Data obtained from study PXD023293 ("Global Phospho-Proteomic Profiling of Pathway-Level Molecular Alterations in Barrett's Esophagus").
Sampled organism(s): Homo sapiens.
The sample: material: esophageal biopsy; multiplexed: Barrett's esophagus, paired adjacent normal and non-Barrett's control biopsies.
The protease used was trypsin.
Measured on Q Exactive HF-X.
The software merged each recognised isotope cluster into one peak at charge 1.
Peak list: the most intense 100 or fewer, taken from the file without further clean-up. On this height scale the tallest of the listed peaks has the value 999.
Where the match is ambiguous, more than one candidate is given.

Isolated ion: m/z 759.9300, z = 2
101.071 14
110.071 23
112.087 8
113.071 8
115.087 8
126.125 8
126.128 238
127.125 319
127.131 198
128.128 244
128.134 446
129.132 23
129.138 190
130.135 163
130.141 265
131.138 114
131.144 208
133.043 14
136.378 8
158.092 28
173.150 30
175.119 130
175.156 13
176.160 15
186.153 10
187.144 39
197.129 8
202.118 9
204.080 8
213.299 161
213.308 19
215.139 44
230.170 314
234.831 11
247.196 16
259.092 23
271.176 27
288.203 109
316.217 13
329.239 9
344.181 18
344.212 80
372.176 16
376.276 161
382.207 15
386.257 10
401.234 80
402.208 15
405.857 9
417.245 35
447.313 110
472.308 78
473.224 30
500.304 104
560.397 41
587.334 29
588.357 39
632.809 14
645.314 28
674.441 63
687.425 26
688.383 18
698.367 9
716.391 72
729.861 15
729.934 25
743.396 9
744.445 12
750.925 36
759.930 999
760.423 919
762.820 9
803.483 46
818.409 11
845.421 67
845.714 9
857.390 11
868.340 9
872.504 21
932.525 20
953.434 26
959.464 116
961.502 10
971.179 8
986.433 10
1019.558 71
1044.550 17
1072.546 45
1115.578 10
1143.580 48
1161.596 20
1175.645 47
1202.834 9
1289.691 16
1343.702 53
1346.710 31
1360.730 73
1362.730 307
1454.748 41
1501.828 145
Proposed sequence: [+229.1629]-NGVSEENLAK[+229.1629], probability 99%
Precursor error: -0.0 ppm
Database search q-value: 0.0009
Measured neutral mass: 1517.845 Da
Residues the ladder does not order: none
Peaks accounted for:
reporter ion	126.13
reporter ion	126.13
reporter ion	127.13
reporter ion	127.13
reporter ion	128.13
reporter ion	128.13
reporter ion	129.13
reporter ion	129.14
reporter ion	130.14
reporter ion	130.14
reporter ion	131.14
reporter ion	131.14
cleaved tag	230.17
a1	316.22
b1	344.21
y1	376.28
b2	401.23
y2	447.31
a3	472.31
b3	500.30
y3	560.40
b4	587.33
y4	674.44
b5-H2O	698.37
p-H2O++	750.93
p++	759.93
y5	803.48
b6	845.42
y6	932.53
b7	959.46
y7	1019.56
a8	1044.55
b8	1072.55
b9	1143.58
y9	1175.65